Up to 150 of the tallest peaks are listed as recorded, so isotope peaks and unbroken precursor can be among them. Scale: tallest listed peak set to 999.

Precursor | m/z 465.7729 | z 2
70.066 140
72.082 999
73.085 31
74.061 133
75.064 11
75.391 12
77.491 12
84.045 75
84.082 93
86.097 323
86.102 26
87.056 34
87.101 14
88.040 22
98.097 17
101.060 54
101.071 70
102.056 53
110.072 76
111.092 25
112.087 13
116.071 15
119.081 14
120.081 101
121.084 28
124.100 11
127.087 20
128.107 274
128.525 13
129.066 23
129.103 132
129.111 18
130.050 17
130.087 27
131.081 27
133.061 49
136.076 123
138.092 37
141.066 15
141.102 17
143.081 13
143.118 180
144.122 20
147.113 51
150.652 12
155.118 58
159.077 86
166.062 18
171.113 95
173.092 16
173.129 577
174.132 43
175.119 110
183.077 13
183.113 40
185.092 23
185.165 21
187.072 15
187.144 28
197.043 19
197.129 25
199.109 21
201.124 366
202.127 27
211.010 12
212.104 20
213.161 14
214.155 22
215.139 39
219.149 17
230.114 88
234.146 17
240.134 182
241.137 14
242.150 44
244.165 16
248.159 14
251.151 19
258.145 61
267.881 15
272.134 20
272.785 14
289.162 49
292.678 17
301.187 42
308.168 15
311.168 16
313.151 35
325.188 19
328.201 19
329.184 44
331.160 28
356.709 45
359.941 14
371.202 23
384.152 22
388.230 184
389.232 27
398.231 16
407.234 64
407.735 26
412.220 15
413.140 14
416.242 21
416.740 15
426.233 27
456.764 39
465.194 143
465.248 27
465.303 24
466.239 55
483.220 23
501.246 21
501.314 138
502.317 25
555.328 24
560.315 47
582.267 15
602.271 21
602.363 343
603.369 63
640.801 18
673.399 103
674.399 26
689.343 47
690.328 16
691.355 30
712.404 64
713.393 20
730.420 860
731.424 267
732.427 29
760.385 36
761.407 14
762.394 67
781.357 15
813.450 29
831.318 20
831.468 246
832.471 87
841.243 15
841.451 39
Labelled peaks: y1 +R 175.119 | y2 +N 289.162 | y3 +V 388.230 | y4 +I 501.314 | y5 +T 602.363 | y6 +A 673.399 | y7 +G 730.420 | y8 +T 831.468 | y8^2 416.242 | b2 +VT 201.124 | b3 +G 258.145 | b4 +A 329.184 | y2-NH3 272.134 | y3-NH3 371.202 | y5-H2O^2 292.678 | y6-H2O^2 328.201 | y7-H2O 712.404 | y7-NH3 713.393 | y7-H2O^2 356.709 | y8-H2O^2 407.234 | b2-H2O 183.113 | b3-H2O 240.134 | b4-H2O 311.168 | b5-H2O 412.220 | a2 173.129 | a4 301.187 | precursor-H2O^2 456.764 | int(GA-CO) 101.071 | int(GA) 129.066 | int(TG-CO) 131.081 | int(TG-H2O) 141.066 | int(TG) 159.077 | int(AT) 173.092 | int(IV-CO) 185.165 | int(TI-CO) 187.144 | int(TI-H2O) 197.129 | int(TGA-H2O) 212.104 | int(IV) 213.161 | int(TI) 215.139 | int(TGA) 230.114 | int(TGAT) 331.160 | Imm-V 72.082 | Imm-T 74.061 | Imm-L/I 86.097 | Imm-N 87.056 | Imm-R-NH3 112.087 | Imm-V 13C 73.085 | Imm-T 13C 75.064 | Imm-L/I 13C 87.101 | a2 13C 174.132 | b2 13C 202.127 | b3-H2O 13C 241.137 | y3 13C 389.232 | y8-H2O^2 13C 407.735 | y8^2 13C 416.740 | y4 13C 502.317 | y5 13C 603.369 | y6 13C 674.399 | y7 13C 731.424 | y7 13C2 732.427 | y8 13C 832.471
Best match: VTGATIVNR
Confidence: 99%
Mods: none
Calculated mass: 929.5294 Da
Precursor error: +2.0 ppm
Intensity explained: 67%
Cleavages seen: 8 of 8
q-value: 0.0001
Protein's organism: Saccharomyces cerevisiae
Residues whose order the peaks leave open: none

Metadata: The sample analysed here came from Saccharomyces cerevisiae. The sample: treatment: anti-FLAG pull-down (bait Xrn1-FLAG); extract: SDS-PAGE in-gel tryptic digest. The protein sample was treated with trypsin for digestion. Mass spectrometer: Q Exactive. Fragmentation method: HCD.